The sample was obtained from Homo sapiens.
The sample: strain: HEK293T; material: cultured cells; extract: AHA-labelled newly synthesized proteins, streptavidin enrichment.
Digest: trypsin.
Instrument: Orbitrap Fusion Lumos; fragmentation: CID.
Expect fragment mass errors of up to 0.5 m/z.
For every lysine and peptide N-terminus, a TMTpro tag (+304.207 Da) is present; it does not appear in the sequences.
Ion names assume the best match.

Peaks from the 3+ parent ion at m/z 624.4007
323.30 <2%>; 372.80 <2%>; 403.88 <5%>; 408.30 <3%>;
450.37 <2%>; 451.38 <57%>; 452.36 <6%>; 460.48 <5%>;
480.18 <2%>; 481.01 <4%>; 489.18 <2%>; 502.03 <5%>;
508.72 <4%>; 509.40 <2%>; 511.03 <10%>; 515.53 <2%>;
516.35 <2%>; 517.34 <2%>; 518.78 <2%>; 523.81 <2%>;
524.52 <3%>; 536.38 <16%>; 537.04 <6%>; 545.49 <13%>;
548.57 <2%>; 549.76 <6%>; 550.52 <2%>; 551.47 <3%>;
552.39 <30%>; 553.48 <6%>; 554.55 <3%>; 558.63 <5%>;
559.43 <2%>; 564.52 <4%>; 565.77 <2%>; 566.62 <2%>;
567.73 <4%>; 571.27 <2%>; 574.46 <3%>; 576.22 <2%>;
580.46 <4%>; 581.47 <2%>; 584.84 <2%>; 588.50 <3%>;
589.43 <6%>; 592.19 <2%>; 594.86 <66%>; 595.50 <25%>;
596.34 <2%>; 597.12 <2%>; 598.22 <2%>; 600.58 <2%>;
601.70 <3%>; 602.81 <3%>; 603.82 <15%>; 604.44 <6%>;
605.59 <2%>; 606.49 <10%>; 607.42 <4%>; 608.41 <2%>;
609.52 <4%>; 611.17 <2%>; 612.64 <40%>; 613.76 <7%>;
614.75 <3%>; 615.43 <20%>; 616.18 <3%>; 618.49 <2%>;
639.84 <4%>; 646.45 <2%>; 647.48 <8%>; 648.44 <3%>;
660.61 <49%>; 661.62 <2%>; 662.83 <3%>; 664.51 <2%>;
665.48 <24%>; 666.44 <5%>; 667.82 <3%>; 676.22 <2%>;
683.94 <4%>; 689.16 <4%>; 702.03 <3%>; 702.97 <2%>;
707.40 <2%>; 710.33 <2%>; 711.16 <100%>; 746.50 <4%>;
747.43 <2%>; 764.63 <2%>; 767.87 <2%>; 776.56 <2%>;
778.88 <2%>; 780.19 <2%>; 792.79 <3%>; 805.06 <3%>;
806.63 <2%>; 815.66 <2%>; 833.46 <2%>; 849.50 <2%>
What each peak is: 451.38 is y1, 552.39 is y2, 665.48 is y3, 806.63 is b5, 511.03 is b7²⁺, 603.82 is b9²⁺, 660.61 is b10²⁺, 711.16 is b11²⁺, 647.48 is y3-H2O, 545.49 is b8-H2O²⁺, 594.86 is b9-H2O²⁺, 452.36 is y1 iso1, 553.48 is y2 iso1, 666.44 is y3 iso1
Call: AIFAVLTSVLTK
Match probability: 0.99
Competing matches: none in contention
Formula: C76[13C]14H153N15[15N]4O22
Calculated mass: 1870.1789 Da
Mass error: +0.7 ppm
Intensity explained: 54%
Bonds covered: 5 of 11
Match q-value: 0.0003
From protein: General transcription factor 3C polypeptide 3 (GTF3C3, Q9Y5Q9)
Residues: 611-622
Protein's organism: Homo sapiens
Precursor neutral mass: 1870.180 Da
Order taken from the database: A1-V5, L6-T7, S8-V9